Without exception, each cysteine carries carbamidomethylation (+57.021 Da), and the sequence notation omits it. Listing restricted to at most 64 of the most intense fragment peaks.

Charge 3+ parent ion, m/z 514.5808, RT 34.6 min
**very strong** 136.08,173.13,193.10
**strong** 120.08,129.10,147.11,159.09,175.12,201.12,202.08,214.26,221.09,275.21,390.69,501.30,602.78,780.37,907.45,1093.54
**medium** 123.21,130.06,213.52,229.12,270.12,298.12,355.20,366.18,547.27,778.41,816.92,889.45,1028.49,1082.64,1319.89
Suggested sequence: GYVEWENYPEKK
Confidence: almost certain, 99%
Mods: none
Formula: C72H100N16O22
Calculated monoisotopic mass: 1540.7198 Da
Intensity explained: 61%
Cleavages seen: 7 of 11
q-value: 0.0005
Protein: Oxidoreductase molybdopterin-binding domain-containing protein (ASPBRDRAFT_173972, A0A1L9UNY7)
Organism: Aspergillus brasiliensis
Measured neutral mass: 1540.721 Da
Order taken from the database: G1-Y2, V3-E4, N7-Y8, P9-E10
Interpreted peaks: y1 147.11, y2 275.21, y4 501.30, y6 778.41, y7 907.45, y8 1093.54, y8++ 547.27, b2 221.09, y1-H2O 129.10, y7-H2O 889.45, y9-H2O++ 602.78, a2 193.10, int. VE-CO 201.12, int. VE 229.12, int. PEK 355.20, imm Y 136.08, imm W 159.09

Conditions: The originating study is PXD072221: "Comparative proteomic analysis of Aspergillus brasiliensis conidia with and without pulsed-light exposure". Taxon: Aspergillus brasiliensis CBS 101740. Proteins briefly migrated in SDS-PAGE, excised as a single band, cysteines alkylated, trypsin digested; label-free LC-MS/MS on a Q Exactive HF. Conditions of this sample: strain: CBS 101740; material: conidia; treatment: pulsed light; dose: 1.24 J/cm2. Protease: trypsin. Data were collected on Q Exactive HF.